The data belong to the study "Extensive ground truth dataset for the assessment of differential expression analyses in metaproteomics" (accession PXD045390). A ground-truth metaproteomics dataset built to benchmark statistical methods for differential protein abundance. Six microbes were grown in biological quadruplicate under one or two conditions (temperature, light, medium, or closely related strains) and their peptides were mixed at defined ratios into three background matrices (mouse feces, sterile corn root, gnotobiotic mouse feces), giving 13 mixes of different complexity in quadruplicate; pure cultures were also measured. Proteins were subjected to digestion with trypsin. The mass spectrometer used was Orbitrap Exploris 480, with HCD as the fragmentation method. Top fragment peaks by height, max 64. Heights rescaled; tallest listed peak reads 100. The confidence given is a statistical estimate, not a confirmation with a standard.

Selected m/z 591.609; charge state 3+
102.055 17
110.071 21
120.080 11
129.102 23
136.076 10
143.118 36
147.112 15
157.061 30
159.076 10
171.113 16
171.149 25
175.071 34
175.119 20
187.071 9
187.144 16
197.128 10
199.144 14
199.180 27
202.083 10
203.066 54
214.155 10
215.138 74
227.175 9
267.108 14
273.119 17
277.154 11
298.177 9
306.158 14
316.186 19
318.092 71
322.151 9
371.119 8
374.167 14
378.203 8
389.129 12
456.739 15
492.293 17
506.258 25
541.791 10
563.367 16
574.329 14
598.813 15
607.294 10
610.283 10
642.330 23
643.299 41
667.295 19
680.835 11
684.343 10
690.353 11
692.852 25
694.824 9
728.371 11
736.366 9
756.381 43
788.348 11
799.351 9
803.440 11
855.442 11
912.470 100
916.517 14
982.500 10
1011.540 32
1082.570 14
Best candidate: SDDATSNAVGVIHAEMR, probability 90%
PTMs: none
Molecular formula: C71H117N23O28S
Calculated monoisotopic mass: 1771.8159 Da
Bonds covered: 13 of 16
Measured neutral mass: 1771.805 Da
Labelled peaks: 102.055 E immonium, 110.071 H immonium, 143.118 int. AV-CO, 159.076 int. DA-CO, 171.113 int. AV, 175.071 a2, 175.119 y1, 187.071 int. DA, 202.083 int. SN, 203.066 b2, 273.119 int. SNA, 306.158 y2, 318.092 b3, 322.151 y5 2+, 371.119 b4-H2O, 374.167 int. ATSN, 389.129 b4, 456.739 y8 2+, 541.791 y10 2+, 598.813 y11 2+, 642.330 y12 2+, 643.299 y5, 684.343 y13-NH3 2+, 692.852 y13 2+, 728.371 y14 2+, 756.381 y6, 855.442 y7, 912.470 y8, 1011.540 y9, 1082.570 y10